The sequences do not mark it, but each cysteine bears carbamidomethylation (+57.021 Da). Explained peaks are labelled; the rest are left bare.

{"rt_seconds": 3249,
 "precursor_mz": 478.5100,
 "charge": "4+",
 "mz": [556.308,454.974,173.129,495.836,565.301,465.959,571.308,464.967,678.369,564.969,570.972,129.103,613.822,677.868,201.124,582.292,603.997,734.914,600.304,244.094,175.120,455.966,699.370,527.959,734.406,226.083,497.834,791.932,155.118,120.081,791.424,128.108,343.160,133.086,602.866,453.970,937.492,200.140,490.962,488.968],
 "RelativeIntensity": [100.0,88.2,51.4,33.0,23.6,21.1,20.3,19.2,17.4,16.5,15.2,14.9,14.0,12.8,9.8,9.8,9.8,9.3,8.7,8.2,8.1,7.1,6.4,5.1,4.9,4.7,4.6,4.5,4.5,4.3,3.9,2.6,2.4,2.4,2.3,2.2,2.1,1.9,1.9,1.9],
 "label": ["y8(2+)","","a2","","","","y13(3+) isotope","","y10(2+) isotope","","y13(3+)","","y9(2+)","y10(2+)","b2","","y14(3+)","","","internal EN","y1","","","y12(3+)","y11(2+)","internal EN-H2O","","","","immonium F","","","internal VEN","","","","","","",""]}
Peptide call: TVENIKDPLFRFFER [99%]
Modified residues: none; Chemical formula: C89H135N23O24; Calculated monoisotopic mass: 1910.0050 Da; Bond coverage: 8 of 14; Species: Homo sapiens; Measured neutral mass: 1910.011 Da

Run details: The sample material stems from Homo sapiens. The proteins had been digested by trypsin. Peptide fragmentation: HCD.